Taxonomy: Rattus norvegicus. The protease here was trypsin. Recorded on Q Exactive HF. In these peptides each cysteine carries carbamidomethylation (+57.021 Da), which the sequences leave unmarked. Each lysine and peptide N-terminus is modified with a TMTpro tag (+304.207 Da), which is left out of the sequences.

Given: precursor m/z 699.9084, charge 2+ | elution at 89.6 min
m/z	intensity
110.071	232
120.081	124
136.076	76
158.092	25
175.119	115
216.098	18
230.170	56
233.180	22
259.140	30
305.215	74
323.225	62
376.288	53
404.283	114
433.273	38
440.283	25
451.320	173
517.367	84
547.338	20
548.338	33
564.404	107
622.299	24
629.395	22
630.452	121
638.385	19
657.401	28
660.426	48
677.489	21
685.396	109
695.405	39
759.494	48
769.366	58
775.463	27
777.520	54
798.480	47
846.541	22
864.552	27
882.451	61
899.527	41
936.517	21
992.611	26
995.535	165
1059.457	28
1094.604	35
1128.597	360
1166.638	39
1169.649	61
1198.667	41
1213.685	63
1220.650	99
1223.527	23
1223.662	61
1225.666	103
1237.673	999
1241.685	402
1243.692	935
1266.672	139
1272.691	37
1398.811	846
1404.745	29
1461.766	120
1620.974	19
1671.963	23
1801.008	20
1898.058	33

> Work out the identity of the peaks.
175.119 = y_1 +R; 622.299 = y_5; 769.366 = y_6 +F; 882.451 = y_7 +I; 995.535 = y_8 +L; 404.283 = b_1 +V; 517.367 = b_2 +L; 630.452 = b_3 +I; 777.520 = b_4 +F; 864.552 = b_5 +S; 992.611 = b_6 +Q; 158.092 = y_1-NH3; 259.140 = y_2-NH3; 846.541 = b_5-H2O; 376.288 = a_1; 1398.811 = prec; 120.081 = imm F; 305.215 = tag ion

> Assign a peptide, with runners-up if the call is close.
VLIFSQMTR (almost certain, 99%)

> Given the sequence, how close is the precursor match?
Theoretical m/z = 699.9085, thus error = -0.2 ppm.